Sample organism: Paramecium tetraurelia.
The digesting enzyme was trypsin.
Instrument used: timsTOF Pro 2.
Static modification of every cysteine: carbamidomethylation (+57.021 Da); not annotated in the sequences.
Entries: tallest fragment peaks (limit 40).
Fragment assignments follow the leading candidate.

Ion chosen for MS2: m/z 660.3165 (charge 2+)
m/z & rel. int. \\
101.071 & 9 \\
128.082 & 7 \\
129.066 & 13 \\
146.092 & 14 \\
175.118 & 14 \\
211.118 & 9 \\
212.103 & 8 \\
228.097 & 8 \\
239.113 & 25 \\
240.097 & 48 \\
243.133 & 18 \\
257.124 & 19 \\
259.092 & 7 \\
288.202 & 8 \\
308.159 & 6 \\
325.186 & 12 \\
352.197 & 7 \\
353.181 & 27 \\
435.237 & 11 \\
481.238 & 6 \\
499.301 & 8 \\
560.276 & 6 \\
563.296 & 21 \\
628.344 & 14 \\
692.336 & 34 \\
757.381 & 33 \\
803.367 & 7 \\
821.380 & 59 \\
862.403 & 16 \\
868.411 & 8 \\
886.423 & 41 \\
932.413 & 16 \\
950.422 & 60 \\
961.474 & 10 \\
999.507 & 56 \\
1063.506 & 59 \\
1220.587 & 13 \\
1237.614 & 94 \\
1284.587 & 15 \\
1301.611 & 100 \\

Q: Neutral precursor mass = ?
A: With 1.00728 as the proton mass, (m/z − 1.00728) × 2 = 1318.618 Da.

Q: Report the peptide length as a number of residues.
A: It has 10 residues.

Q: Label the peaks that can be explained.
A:
- y1, 175.118
- y2, 288.202
- y3, 435.237
- y4, 563.296
- y5, 692.336
- y6, 821.380
- y7, 950.422
- y8, 1063.506
- b2, 257.124
- y6-CH4SO, 757.381
- y6-H2O, 803.367
- y7-CH4SO, 886.423
- y7-H2O, 932.413
- y8-CH4SO, 999.507
- b2-H2O, 239.113
- b2-NH3, 240.097
- b3-H2O, 352.197
- b3-NH3, 353.181
- b4-H2O, 481.238
- a1, 101.071
- internal-LE, 243.133
- internal-EE, 259.092

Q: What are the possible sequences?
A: QQLEEEQM(+15.99)LR
Estimated probability: 99%

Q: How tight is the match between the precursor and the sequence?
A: Error in ppm: -0.2 (calculated m/z 660.3166).

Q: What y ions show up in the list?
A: y1, y2, y3, y4, y5, y6, y7 and y8.

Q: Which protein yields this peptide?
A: PiggyBac transposable element-derived protein domain-containing protein (GSPATT00012475001, A0D1N4), residues 64 to 73 (not unique: other genes encoding it, 1).

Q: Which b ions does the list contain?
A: b2.